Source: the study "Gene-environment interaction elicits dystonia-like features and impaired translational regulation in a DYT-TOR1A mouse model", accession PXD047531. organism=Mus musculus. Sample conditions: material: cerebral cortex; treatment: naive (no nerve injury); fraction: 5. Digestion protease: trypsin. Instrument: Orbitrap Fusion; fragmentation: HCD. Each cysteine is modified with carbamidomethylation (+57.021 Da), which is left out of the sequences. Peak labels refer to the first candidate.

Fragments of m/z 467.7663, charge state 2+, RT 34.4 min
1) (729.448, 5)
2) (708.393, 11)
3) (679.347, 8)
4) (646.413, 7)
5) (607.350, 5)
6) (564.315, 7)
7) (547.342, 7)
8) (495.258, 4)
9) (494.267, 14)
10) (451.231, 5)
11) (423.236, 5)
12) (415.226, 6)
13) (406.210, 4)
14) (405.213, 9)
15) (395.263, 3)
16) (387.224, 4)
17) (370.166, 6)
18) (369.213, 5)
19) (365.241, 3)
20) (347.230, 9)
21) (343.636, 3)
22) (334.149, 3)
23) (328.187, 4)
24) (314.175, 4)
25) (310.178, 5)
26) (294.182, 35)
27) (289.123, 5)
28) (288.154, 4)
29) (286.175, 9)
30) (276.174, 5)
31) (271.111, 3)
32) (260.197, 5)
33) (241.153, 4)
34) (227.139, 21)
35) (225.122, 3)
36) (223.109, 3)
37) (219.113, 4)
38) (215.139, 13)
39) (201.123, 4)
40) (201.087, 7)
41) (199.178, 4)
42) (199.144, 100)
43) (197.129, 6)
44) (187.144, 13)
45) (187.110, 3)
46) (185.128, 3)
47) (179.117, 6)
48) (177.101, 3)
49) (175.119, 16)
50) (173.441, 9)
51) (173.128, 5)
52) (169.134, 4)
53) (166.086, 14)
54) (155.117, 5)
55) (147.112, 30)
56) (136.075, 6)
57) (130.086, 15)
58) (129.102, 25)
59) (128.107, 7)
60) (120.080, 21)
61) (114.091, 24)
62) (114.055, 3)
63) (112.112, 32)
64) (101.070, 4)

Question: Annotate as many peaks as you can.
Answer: 114.055 (b1), 120.080 (imm(F)), 129.102 (y1-H2O), 130.086 (y1-NH3), 147.112 (y1), 185.128 (IA internal), 187.144 (LT-CO internal), 197.129 (LT-H2O internal), 199.144 (a2), 201.087 (AE internal), 215.139 (LT internal), 227.139 (b2), 286.175 (TIA internal), 294.182 (y2), 310.178 (b3-H2O), 328.187 (b3), 405.213 (y3-H2O), 494.267 (y4), 607.350 (y5), 708.393 (y6)

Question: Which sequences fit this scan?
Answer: [Delta:H(2)C(2)]-SLTIAEFK, 0.85

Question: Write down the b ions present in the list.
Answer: b1, b2 and b3.

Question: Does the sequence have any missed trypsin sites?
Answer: Missed sites: 0.

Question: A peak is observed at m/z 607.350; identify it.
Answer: The annotation at m/z 607.350 is y5, which stands for the last 5 residues (IAEFK), charge 1+.